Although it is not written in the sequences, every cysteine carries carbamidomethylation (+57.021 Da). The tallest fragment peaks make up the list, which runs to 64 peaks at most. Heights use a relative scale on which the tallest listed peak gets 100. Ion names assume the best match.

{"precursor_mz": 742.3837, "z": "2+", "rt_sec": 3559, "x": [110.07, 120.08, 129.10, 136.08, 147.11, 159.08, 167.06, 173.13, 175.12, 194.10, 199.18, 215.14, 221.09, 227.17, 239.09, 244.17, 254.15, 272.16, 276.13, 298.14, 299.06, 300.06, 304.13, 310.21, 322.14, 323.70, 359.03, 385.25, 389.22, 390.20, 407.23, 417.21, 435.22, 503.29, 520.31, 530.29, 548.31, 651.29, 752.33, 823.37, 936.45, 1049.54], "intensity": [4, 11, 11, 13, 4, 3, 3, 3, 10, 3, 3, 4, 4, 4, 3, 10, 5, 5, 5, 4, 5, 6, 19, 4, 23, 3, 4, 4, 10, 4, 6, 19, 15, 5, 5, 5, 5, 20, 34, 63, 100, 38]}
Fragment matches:
y1 +R 175.12
y6 651.29
y7 +T 752.33
y8 +A 823.37
y9 +I 936.45
y10 +I 1049.54
b2 +YG 221.09
b3 +T 322.14
b4 +L 435.22
b5 +I 548.31
b3-H2O 304.13
b4-H2O 417.21
b5-H2O 530.29
a4 407.23
a5 520.31
internal-GT 159.08
internal-LI-CO 199.18
internal-TL 215.14
internal-LI 227.17
internal-GTL-H2O 254.15
internal-GTL 272.16
Imm-Y 136.08
Best hit: YGTLIIATGCTASR - 99%
PTMs: only the fixed ones; Elemental formula: C63H106N18O21S; Intensity explained: 79%; Bond coverage: 8 of 13; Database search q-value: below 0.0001; Neutral mass: 1482.753 Da; Residues the ladder does not order: Y1-G2, G9-S13

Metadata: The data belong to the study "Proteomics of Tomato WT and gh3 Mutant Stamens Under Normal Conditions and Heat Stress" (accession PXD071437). The specimen is from Solanum lycopersicum. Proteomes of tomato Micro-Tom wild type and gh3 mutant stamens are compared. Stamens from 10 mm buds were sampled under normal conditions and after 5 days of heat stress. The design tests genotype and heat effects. Conditions of this sample: strain: Micro-Tom; material: stamens from 10 mm floral buds. For digestion, trypsin was used. The mass spectrometer used for acquisition was Q Exactive.